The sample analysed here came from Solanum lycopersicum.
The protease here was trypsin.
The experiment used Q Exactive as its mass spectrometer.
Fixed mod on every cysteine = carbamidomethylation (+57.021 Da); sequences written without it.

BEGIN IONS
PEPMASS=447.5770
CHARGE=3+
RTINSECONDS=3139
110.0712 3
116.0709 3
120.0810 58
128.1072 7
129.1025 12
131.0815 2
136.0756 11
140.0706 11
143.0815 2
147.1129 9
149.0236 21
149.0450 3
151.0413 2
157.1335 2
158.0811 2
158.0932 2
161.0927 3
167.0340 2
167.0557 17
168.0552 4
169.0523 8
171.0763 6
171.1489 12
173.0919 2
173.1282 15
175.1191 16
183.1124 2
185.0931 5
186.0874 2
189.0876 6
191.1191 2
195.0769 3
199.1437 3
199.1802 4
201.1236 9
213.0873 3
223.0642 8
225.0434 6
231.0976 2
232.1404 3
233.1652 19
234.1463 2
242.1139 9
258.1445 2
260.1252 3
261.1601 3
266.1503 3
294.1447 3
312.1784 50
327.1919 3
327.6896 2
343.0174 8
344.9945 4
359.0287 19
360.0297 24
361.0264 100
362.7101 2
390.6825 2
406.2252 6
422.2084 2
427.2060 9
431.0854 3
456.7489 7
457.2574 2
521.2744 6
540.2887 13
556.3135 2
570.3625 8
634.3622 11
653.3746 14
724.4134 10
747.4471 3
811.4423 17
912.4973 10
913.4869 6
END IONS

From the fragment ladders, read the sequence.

The precursor ion (m/z 447.5770, charge 3+) has a neutral mass of 1339.709 Da.

y ladder from the C-terminus, baseline water + proton = 19.018:
y1 175.1191: +156.1013 = R
y2 312.1784: +137.0593 = H
y3 427.2060: +115.0276 = D
y4 540.2887: +113.0827 = L/I
y5 653.3746: +113.0859 = L/I
y6 724.4134: +71.0388 = A
y7 811.4423: +87.0289 = S
y8 912.4973: +101.0550 = T
Between the last y ion and the whole peptide (MH+): 428.22 = residues not identified by this step

That gives [428.22]TSALLDHR; these steps do not settle the rest. Leu and Ile weigh the same, so both are written L.

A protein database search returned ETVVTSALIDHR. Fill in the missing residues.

428.22 Da is ETVV, whose residues add up to 428.227.
Its calculated mass is 1339.710 Da, and the precursor gives 1339.709.

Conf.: 0.99
Annotated peaks: Imm-H 110.0712; y1-17 158.0932; y1 175.1191; b2-18 213.0873; b2 231.0976; int(TSA-18) 242.1139; int(TSA) 260.1252; y2 312.1784; y5^2+ 327.1919; y6^2+ 362.7101; y7^2+ 406.2252; y3 427.2060; y8^2+ 456.7489; y4 540.2887; y5 653.3746; y6 724.4134; y7 811.4423; y8 912.4973